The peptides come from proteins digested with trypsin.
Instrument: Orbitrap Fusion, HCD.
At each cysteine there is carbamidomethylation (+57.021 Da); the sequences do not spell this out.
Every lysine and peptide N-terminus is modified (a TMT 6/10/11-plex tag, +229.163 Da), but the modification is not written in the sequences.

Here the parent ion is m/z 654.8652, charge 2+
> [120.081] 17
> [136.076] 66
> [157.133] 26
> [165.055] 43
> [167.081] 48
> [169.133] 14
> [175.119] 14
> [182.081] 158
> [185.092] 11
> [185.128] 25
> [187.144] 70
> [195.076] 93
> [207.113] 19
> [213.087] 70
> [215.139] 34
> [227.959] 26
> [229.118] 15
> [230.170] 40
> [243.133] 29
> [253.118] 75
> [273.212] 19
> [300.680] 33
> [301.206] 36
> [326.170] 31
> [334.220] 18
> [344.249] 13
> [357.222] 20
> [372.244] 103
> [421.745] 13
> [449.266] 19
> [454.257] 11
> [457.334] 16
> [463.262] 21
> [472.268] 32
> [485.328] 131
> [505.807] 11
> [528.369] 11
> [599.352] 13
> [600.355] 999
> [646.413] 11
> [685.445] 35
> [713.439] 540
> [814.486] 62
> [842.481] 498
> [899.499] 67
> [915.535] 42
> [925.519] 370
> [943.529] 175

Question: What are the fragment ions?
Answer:
m/z 182.081: y1
m/z 253.118: y2
m/z 301.206: b1
m/z 372.244: b2
m/z 485.328: b3
m/z 600.355: b4
m/z 713.439: b5
m/z 842.481: b6
m/z 943.529: b7
m/z 925.519: b7-H2O
m/z 273.212: a1
m/z 344.249: a2
m/z 457.334: a3
m/z 685.445: a5
m/z 814.486: a6
m/z 915.535: a7
m/z 157.133: internal AL-CO
m/z 185.128: internal AL
m/z 187.144: internal TL-CO
m/z 215.139: internal TL
m/z 229.118: internal LD
m/z 243.133: internal LE
m/z 136.076: immonium Y
m/z 230.170: whole tag

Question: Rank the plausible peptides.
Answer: AALDLETLAY (prob. 0.99)

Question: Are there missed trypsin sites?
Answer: No.

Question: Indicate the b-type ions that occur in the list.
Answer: b1, b2, b3, b4, b5, b6 and b7.

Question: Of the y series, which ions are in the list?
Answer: y1 and y2.

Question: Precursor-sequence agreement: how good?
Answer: We calculate m/z 654.8661, so the error is -1.3 ppm.